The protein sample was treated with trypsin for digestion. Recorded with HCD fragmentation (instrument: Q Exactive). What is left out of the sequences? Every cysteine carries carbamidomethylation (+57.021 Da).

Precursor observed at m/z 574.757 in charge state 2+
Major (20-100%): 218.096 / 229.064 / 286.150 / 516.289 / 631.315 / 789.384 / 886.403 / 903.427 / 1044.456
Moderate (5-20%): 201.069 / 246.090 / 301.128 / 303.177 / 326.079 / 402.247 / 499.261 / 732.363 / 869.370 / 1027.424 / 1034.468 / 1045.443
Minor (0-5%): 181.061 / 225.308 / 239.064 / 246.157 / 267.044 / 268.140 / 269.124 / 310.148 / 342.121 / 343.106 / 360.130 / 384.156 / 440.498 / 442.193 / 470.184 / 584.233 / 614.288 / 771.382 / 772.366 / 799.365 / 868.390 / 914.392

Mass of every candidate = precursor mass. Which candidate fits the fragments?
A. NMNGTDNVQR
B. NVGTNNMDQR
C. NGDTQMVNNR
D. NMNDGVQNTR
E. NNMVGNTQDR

A - NMNGTDNVQR. The counts of b and y ions that match are 10 for A, 2 for B, 1 for C, 5 for D and 3 for E.

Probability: 99%
Peaks accounted for: y_2 at 303.177; y_3 at 402.247; y_4 at 516.289; y_5 at 631.315; y_6 at 732.363; y_7 at 789.384; y_8 at 903.427; y_9 at 1034.468; b_2 at 246.090; b_3 at 360.130; y_2-NH3 at 286.150; y_4-NH3 at 499.261; y_5-NH3 at 614.288; y_8-NH3 at 886.403; b_2-NH3 at 229.064; b_3-H2O at 342.121; b_3-NH3 at 343.106; a_2 at 218.096